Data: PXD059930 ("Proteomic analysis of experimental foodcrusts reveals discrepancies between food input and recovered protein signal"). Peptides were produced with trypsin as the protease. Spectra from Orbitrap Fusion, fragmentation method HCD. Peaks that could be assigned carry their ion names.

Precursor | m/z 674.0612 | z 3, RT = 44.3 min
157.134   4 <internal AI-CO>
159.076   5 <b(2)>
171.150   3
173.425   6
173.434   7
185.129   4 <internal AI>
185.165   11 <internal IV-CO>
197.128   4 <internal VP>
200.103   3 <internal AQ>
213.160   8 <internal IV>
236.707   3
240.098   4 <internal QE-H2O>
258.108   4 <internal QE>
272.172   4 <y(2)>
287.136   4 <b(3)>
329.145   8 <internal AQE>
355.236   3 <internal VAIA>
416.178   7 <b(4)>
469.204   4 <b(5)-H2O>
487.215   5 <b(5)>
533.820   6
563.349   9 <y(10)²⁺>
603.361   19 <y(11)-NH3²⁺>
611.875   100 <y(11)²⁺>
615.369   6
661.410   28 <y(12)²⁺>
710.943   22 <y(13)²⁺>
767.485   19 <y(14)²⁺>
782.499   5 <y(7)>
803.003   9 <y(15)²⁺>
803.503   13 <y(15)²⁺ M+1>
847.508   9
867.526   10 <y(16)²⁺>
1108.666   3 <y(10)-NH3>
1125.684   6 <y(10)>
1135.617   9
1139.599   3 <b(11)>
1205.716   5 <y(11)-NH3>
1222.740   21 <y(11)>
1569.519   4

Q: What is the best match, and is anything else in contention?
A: SAQEAIVVPPFVAIAVRPR
How sure: 99%
Competing matches: nothing close

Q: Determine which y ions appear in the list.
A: y2, y7, y10, y11, y12, y13, y14, y15 and y16.

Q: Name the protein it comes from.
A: Sucrose synthase (SS1, Q42652, Beta vulgaris), residues 18 to 36 (other genes whose proteins hold it: 2).